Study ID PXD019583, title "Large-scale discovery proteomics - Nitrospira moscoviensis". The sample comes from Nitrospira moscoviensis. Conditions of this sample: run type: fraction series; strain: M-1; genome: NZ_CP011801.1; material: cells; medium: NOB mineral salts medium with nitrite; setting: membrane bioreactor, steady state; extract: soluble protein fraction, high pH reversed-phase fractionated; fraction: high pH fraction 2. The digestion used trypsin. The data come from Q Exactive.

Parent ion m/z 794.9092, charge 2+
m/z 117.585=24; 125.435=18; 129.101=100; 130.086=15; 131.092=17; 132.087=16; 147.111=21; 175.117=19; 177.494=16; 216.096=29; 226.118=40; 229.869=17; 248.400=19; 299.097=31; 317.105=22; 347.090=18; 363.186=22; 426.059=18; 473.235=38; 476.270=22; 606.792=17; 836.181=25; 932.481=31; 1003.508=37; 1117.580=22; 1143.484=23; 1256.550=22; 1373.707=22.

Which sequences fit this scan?
TNKEIANNLDLSEK
Probability correct: 99%

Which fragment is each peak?
y_1-H2O = 129.101; b_4 = 473.235; y_9 = 1003.508; y_8 = 932.481; b_2 = 216.096; y_4 = 476.270; y_12 = 1373.707; y_3 = 363.186; y_1 = 147.111; y_1-NH3 = 130.086

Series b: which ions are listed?
b2 and b4.

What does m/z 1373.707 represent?
Ion: y_12. m/z: 1373.707. Corresponds to the last 12 residues (KEIANNLDLSEK), charge 1+.

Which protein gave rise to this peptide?
Transcriptional regulatory protein LiaR (liaR, A0A0K2G7I0), residues 173 to 186.